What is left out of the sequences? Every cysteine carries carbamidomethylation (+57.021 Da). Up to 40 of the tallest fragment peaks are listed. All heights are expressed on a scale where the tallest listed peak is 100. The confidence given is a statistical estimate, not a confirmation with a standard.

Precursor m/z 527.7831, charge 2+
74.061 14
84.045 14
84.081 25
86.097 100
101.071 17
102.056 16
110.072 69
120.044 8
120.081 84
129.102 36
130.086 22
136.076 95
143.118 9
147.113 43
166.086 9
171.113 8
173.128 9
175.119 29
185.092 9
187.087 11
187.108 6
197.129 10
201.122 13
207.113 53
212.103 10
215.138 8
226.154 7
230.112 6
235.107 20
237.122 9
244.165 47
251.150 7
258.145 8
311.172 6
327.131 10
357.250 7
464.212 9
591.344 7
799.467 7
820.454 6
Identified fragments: 147.113 [y1 +K], 244.165 [y2 +P], 357.250 [y3 +L], 591.344 [y5 +YA], 820.454 [y7 +TQ], 235.107 [b2 +AY], 464.212 [b4 +TQ], 129.102 [y1-18], 130.086 [y1-17], 226.154 [y2-18], 207.113 [a2], 212.103 [int(TQ-18)], 230.112 [int(TQ)], 74.061 [immonium T], 84.045 [immonium Q-17], 84.081 [immonium K-17], 86.097 [immonium L/I], 101.071 [immonium Q], 136.076 [immonium Y]
Match: AYTQYALPK
Estimated confidence: 0.99
Close rivals: none
Monoisotopic mass: 1053.5495 Da; Share of listed intensity explained: 61%; Organism: Caenorhabditis elegans; Observed mass: 1053.552 Da; Termini: one end was not made by the enzyme

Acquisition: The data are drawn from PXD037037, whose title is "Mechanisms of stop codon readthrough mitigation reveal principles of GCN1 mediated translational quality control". Species in the dataset: Caenorhabditis elegans and Homo sapiens. The peptides result from digestion with trypsin. Instrument used: Q Exactive HF. Fragmentation used: HCD.